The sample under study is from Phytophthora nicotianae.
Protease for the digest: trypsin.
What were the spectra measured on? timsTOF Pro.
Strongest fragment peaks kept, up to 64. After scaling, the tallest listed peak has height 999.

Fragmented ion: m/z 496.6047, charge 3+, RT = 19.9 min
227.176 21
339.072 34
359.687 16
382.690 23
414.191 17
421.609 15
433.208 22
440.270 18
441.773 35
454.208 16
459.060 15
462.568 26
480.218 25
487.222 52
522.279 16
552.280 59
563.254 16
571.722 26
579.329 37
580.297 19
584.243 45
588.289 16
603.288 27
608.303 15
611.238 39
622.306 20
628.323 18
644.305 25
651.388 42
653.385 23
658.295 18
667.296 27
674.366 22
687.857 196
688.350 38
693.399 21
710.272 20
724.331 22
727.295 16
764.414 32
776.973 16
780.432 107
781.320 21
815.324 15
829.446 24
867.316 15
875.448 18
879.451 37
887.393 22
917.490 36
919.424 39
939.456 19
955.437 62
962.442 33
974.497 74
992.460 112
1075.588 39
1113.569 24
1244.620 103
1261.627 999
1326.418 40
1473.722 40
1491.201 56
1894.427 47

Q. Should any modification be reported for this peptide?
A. None.

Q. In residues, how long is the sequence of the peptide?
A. Length: 13 residues.

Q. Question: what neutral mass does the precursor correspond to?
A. 1486.792 Da. Working: subtract the proton mass 1.00728 from the m/z, then multiply by 3.

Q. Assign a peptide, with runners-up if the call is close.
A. LISAEGHEIYISR, 99%

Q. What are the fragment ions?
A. b2 = 227.18, y9++ = 552.28, y11-H2O++ = 622.31, y5 = 651.39, y12++ = 687.86, y6 = 780.43, y7 = 917.49, y8 = 974.50, b10 = 1113.57, y11 = 1261.63